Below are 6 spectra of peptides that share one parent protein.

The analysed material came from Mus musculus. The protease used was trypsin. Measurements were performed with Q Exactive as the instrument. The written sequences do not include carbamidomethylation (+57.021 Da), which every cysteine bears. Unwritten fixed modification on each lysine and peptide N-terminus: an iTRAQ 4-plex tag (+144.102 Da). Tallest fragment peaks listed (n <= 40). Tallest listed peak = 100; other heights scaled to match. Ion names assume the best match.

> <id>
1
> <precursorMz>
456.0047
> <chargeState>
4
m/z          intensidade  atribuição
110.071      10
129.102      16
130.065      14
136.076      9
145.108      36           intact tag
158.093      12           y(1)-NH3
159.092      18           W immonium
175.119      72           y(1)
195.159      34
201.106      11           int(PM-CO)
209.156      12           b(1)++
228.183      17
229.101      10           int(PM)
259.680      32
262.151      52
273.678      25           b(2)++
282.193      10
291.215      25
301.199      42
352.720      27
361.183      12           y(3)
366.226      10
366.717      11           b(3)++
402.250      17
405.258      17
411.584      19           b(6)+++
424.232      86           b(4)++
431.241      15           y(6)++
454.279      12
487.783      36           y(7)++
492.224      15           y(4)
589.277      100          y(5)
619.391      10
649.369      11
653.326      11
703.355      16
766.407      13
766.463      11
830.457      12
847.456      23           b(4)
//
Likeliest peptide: KEWDLKPMADR (very strong)

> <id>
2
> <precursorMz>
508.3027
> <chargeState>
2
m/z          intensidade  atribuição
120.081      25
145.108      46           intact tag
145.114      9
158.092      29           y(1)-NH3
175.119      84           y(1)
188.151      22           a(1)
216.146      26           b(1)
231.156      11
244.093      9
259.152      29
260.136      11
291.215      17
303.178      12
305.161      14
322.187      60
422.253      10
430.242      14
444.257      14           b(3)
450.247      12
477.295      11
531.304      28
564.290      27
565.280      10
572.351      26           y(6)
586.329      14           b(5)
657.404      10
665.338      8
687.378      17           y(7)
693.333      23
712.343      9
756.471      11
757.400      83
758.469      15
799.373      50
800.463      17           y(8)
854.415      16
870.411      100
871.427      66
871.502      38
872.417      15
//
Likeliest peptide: AIDAALAAR (very strong)

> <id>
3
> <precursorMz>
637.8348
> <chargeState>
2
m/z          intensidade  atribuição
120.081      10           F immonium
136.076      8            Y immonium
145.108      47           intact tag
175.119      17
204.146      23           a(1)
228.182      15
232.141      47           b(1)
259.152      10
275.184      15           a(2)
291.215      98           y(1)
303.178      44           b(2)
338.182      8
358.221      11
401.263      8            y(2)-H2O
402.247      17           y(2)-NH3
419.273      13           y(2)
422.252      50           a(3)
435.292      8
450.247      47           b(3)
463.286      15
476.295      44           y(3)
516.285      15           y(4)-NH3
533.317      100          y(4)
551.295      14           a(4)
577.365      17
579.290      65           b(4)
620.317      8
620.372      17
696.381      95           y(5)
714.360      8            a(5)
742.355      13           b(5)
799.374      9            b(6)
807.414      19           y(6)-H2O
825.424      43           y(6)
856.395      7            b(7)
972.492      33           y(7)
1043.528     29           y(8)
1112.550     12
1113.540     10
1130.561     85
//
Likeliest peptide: SAFEYGGQK (very strong)

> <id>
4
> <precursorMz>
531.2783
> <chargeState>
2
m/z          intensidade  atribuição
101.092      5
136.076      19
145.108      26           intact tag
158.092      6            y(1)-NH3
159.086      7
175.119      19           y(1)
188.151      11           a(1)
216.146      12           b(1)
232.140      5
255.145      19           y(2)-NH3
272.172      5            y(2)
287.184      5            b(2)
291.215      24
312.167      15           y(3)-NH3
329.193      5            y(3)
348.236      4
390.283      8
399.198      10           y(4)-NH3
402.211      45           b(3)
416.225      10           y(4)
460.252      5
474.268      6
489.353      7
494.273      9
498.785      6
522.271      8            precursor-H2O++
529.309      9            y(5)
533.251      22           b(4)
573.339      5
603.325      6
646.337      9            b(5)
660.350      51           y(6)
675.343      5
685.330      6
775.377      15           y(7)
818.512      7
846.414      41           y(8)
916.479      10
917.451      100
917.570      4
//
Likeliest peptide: AADMLSGPR (very strong)

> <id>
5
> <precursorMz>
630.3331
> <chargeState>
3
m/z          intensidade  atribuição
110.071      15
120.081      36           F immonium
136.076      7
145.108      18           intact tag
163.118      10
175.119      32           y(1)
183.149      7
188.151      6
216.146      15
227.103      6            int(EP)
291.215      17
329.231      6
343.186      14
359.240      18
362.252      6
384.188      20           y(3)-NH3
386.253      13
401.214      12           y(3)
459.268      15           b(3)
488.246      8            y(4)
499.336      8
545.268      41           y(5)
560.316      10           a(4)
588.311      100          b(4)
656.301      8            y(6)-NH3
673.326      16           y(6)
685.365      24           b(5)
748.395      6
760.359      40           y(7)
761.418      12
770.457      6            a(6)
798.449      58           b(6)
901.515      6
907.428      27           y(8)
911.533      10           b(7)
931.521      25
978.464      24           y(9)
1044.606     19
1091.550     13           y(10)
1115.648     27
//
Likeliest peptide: VTNEPILAFSQGSPER (very strong)

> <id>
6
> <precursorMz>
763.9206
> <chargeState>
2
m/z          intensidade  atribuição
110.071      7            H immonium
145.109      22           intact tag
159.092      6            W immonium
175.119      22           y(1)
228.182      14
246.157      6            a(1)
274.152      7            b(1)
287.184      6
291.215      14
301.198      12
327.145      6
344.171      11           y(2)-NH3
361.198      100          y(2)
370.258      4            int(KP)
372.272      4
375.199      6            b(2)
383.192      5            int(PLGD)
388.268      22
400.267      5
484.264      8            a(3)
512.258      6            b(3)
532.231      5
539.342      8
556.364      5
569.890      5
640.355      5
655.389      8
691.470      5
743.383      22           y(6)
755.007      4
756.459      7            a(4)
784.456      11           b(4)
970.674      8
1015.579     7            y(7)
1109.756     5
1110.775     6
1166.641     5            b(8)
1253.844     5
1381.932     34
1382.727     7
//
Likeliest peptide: ETHKPLGDWR (very strong)

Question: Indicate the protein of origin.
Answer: Delta-1-pyrroline-5-carboxylate dehydrogenase, mitochondrial (Aldh4a1, Q8CHT0).

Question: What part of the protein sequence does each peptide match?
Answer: VTNEPILAFSQGSPER (31-46), AIDAALAAR (104-112), KEWDLKPMADR (113-123), AADMLSGPR (130-138), SAFEYGGQK (338-346), ETHKPLGDWR (548-557).

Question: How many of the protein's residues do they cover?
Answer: Of the 562 residues in the protein, the peptides cover 64, or 11%.